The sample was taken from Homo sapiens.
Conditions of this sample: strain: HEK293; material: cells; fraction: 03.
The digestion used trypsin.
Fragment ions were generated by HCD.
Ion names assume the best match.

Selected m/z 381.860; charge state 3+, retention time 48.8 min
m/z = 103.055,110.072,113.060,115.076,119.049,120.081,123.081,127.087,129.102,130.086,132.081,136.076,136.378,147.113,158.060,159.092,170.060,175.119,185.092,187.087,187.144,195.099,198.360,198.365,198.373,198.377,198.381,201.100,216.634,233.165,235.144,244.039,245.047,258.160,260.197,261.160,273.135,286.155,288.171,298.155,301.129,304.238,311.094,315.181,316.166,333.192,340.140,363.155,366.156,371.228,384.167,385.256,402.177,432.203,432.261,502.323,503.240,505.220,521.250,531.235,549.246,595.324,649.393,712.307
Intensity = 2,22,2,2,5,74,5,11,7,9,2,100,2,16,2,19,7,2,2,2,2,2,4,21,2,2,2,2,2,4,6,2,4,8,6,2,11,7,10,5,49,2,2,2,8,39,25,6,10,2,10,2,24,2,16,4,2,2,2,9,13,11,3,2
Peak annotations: 147.113 is y1 +K | 333.192 is y2 +W | 432.261 is y3 +V | 216.634 is y3++ | 595.324 is y4 +Y | 301.129 is b2 +HY | 402.177 is b3 +T | 549.246 is b4 +F | 712.307 is b5 +Y | 129.102 is y1-H2O | 130.086 is y1-NH3 | 315.181 is y2-H2O | 316.166 is y2-NH3 | 384.167 is b3-H2O | 531.235 is b4-H2O | 273.135 is a2 | 521.250 is a4 | 258.160 is internal-VW-CO | 286.155 is internal-VW | 110.072 is immonium H | 120.081 is immonium F | 136.076 is immonium Y | 159.092 is immonium W
Putative peptide: HYTFYVWK (0.99)
Modified residues: none
Chemical formula: C59H74N12O12
Calculated monoisotopic mass: 1142.5549 Da
Intensity explained: 72%
Observed mass: 1142.558 Da